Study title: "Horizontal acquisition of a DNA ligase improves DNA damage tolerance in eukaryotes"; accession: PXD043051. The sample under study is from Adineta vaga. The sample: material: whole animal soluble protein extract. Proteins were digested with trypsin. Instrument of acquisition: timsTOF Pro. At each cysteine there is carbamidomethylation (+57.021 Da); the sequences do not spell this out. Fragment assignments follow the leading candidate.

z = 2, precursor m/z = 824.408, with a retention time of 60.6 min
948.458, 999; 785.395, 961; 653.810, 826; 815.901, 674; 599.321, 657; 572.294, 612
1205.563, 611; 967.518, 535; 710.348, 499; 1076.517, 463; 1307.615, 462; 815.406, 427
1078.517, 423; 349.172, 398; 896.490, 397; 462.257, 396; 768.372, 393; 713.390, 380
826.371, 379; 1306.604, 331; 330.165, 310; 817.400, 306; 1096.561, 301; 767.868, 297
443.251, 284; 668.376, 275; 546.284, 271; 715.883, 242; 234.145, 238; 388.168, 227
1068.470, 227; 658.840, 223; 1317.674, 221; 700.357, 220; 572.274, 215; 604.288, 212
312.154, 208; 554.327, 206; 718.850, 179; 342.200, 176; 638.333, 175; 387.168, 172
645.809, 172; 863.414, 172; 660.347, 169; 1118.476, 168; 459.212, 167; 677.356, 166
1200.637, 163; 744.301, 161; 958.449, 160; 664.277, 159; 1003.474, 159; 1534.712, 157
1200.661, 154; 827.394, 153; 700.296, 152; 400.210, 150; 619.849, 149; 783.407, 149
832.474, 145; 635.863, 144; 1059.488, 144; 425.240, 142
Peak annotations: no ion series assigned
Proposed peptides: unknown
Measured neutral mass: 1646.801 Da